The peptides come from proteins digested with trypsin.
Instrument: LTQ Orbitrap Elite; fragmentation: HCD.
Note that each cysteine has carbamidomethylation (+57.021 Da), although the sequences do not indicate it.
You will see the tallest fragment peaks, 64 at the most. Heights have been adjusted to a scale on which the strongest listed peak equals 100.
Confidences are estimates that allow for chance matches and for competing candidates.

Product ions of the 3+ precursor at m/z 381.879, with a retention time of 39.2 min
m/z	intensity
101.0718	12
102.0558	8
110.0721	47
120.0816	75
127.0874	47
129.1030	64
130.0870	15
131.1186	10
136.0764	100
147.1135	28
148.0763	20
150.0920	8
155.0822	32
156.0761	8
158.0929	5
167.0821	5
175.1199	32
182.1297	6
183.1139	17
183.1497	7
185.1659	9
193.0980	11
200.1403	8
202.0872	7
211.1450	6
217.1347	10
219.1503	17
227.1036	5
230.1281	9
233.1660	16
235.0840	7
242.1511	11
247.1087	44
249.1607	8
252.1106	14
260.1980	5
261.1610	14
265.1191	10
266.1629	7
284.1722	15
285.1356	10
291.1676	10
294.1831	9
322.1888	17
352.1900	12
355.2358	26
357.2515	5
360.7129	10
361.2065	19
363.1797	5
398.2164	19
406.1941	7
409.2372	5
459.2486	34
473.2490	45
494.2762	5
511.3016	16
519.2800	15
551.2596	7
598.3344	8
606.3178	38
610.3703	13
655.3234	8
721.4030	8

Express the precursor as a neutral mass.
1142.615 Da; that is (m/z − 1.00728) times 3.

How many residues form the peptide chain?
Its length is 9 residues.

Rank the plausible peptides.
EYIQVINHK - 99%

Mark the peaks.
101.0718 (imm. Q) | 102.0558 (a1) | 110.0721 (imm. H) | 129.1030 (y1-18) | 130.0870 (y1-17) | 136.0764 (imm. Y) | 147.1135 (y1) | 265.1191 (a2) | 266.1629 (y2-18) | 284.1722 (y2) | 361.2065 (y6-17(2+)) | 398.2164 (y3) | 494.2762 (y4-17) | 511.3016 (y4) | 610.3703 (y5) | 721.4030 (y6-17)

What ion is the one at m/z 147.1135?
m/z: 147.1135 | Ion: y1 | Description: the last residue (K), charge 1+

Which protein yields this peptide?
Squalene synthase ERG9 (ERG9, A0A1D8PI71), residues 351 to 359.

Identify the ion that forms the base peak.
The ion at m/z 136.0764 is imm. Y, corresponding to the immonium ion of tyrosine.